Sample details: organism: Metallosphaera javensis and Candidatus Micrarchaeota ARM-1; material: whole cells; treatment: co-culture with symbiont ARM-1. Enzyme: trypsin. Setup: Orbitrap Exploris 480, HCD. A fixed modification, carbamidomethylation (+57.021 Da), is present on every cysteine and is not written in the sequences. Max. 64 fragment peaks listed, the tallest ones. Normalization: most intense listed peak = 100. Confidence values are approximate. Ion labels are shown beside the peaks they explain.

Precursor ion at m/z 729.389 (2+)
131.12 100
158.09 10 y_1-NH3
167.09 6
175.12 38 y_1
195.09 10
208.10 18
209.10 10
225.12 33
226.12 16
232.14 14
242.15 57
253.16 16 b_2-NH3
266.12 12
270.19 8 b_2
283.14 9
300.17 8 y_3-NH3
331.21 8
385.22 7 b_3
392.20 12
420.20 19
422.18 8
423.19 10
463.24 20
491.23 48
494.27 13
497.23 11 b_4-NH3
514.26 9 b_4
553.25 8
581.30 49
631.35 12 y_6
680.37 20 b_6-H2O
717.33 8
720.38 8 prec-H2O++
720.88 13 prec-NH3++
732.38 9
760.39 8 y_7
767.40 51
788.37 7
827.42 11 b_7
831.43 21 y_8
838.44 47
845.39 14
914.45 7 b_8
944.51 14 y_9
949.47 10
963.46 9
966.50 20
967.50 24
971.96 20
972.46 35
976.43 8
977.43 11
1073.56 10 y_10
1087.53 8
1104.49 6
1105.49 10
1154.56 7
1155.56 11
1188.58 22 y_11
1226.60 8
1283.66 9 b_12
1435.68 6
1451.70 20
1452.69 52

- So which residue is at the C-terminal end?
  Residue: arginine (R).

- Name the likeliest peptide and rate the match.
  LRDEIAESLNAAR [secure]

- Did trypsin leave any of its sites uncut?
  missed=1; after R2.

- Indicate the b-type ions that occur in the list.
  b2, b3, b4, b7, b8 and b12.